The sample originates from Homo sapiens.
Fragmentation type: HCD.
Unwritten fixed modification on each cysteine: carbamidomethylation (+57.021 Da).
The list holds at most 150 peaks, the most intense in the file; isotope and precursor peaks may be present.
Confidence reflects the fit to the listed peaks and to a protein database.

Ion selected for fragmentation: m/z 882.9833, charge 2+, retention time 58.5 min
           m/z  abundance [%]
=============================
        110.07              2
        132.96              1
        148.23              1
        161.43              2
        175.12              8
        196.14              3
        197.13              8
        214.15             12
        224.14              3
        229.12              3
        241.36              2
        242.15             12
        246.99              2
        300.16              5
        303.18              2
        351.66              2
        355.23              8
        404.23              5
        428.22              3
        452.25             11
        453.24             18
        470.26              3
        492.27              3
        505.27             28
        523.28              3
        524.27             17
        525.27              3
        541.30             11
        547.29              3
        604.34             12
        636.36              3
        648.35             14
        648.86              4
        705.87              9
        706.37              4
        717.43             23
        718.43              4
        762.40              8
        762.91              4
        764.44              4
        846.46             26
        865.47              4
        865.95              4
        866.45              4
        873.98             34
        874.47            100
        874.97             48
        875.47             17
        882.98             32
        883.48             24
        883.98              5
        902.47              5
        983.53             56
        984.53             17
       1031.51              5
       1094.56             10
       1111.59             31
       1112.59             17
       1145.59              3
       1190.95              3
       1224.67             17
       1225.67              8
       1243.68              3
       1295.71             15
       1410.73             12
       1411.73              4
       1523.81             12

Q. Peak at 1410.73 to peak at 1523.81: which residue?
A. The observed gap, 113.08, agrees with the residue mass of leucine or isoleucine (L/I), 113.08.

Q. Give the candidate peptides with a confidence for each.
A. QLLDALQHELVTTQR
Assignment confidence: near certain

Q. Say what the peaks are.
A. 110.07 [Imm-H] | 175.12 [y1] | 214.15 [a2] | 224.14 [b2-H2O] | 229.12 [internal LD] | 242.15 [b2] | 300.16 [internal LDA] | 303.18 [y2] | 355.23 [b3] | 404.23 [y3] | 428.22 [internal DALQ] | 452.25 [b4-H2O] | 453.24 [b4-NH3] | 470.26 [b4] | 492.27 [y8 2+] | 505.27 [y4] | 523.28 [b5-H2O] | 524.27 [b5-NH3] | 525.27 [b5-NH3 13C] | 541.30 [b5] | 547.29 [y9-H2O 2+] | 604.34 [y5] | 636.36 [b6-H2O] | 648.35 [y11 2+] | 648.86 [y11 2+ 13C] | 705.87 [y12 2+] | 706.37 [y12 2+ 13C] | 717.43 [y6] | 718.43 [y6 13C] | 762.40 [y13 2+] | 764.44 [b7-H2O] | 846.46 [y7] | 873.98 [precursor-H2O 2+] | 874.47 [precursor-NH3 2+] | 874.97 [precursor-NH3 2+ 13C] | 875.47 [precursor-NH3 2+ 13C2] | 882.98 [precursor 2+] | 883.48 [precursor 2+ 13C] | 883.98 [precursor 2+ 13C2] | 902.47 [b8-NH3] | 983.53 [y8] | 984.53 [y8 13C] | 1031.51 [b9-NH3] | 1094.56 [y9-NH3] | 1111.59 [y9] | 1112.59 [y9 13C] | 1224.67 [y10] | 1225.67 [y10 13C] | 1243.68 [b11-NH3] | 1295.71 [y11] | 1410.73 [y12] | 1411.73 [y12 13C] | 1523.81 [y13]

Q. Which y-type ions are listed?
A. y1, y2, y3, y4, y5, y6, y7, y8, y9, y10, y11, y12 and y13.

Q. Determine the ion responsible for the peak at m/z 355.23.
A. Assignment for m/z 355.23: b3, i.e. the first 3 residues (QLL), charge 1+.

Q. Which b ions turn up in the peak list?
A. b2, b3, b4 and b5.

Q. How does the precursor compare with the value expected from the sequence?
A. The calculated value is m/z 882.9838, and the resulting error is -0.5 ppm.